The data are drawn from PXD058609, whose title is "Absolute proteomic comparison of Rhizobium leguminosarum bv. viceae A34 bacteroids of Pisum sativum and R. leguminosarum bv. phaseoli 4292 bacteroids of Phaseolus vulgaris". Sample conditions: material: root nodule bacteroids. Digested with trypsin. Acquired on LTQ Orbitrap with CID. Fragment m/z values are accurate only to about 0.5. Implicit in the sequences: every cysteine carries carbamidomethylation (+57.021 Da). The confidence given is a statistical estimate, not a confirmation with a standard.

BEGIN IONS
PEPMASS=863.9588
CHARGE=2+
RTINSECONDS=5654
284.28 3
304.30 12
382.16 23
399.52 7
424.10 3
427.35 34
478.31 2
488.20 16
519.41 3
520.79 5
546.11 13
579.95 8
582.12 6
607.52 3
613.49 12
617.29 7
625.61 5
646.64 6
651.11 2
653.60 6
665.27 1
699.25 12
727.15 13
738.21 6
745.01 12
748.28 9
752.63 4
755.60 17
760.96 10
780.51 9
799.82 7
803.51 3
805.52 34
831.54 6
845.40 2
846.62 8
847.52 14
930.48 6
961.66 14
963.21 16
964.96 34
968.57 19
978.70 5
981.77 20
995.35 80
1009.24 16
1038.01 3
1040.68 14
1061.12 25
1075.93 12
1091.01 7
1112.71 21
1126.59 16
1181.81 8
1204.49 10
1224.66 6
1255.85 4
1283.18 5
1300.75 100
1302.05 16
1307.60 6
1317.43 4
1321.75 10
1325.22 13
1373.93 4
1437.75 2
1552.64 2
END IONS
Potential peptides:
  IAEIPLENVMAELER	confident, 99%
Elemental formula: C75H127N19O25S
Precursor error: +3.4 ppm
Explained intensity: 24%
Bonds covered: 6 of 14
Organism: Rhizobium leguminosarum
Stretches of unproven order: I1-I4, P5-L6, E7-N8, V9-M10, E12-L13, E14-R15
Annotated peaks: 304.30 y2; 427.35 b4; 546.11 y9^2+; 617.29 y5; 651.11 y11^2+; 847.52 y7; 961.66 b9-H2O or y8; 1181.81 b11; 1300.75 y11